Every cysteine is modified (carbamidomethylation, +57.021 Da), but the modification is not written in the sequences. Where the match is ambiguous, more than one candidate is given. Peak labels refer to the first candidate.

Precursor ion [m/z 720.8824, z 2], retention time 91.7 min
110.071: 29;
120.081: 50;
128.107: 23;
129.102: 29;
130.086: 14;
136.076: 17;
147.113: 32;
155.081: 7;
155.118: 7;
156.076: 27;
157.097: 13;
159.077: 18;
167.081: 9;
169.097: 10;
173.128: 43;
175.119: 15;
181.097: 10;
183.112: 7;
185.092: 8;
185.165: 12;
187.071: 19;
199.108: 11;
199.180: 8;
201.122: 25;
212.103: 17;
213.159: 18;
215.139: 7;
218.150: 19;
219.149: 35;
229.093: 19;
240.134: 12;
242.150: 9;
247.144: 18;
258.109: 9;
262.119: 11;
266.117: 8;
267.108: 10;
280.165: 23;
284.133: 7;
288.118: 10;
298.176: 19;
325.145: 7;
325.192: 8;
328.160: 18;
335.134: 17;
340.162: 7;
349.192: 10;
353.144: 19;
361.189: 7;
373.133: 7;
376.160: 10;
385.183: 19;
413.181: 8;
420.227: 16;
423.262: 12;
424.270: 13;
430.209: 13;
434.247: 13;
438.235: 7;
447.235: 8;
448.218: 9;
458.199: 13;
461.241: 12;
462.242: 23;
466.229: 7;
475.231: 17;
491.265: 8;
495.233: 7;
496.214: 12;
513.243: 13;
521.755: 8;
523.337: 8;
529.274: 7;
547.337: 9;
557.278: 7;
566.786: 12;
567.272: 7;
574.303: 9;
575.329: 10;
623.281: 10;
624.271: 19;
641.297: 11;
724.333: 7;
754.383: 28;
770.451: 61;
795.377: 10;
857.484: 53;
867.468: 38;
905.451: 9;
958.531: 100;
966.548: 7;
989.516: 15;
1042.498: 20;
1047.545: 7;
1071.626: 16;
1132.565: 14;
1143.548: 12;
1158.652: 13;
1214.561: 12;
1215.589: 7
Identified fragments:
mz,ion
156.076,y1 +H
284.133,y2 +Q
385.183,y3 +T
513.243,y4 +Q
641.297,y5 +Q
754.383,y6 +L
867.468,y7 +L
966.548,y8 +V
247.144,b2 +VF
361.189,b3 +N
475.231,b4 +N
574.303,b5 +V
267.108,y2-NH3
495.233,y4-H2O
496.214,y4-NH3
623.281,y5-H2O
624.271,y5-NH3
458.199,b4-NH3
557.278,b5-NH3
219.149,a2
447.235,a4
328.160,int(NNV)
376.160,int(FNN)
110.071,imm H
120.081,imm F
Call: VFNNVLLQQTQH
Confidence in the match: 99%
Also possible: none close
Modified residues: none | Molecular formula: C64H101N19O19 | Monoisotopic mass: 1439.7521 Da | Precursor mass error: -1.3 ppm | Share of listed intensity explained: 27% | Bonds covered: 10 of 11 | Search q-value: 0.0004 | Protein: Nck-associated protein 1 (Nckap1, P28660) | Location: 764-775 | Species: Mus musculus | Peptide ends: one end was not made by the enzyme | Order taken from the database: V1-F2

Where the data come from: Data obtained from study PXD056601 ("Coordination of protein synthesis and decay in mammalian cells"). Source organism: Mus musculus. The digestion used trypsin. Instrument: Orbitrap Exploris 480; fragmentation: HCD.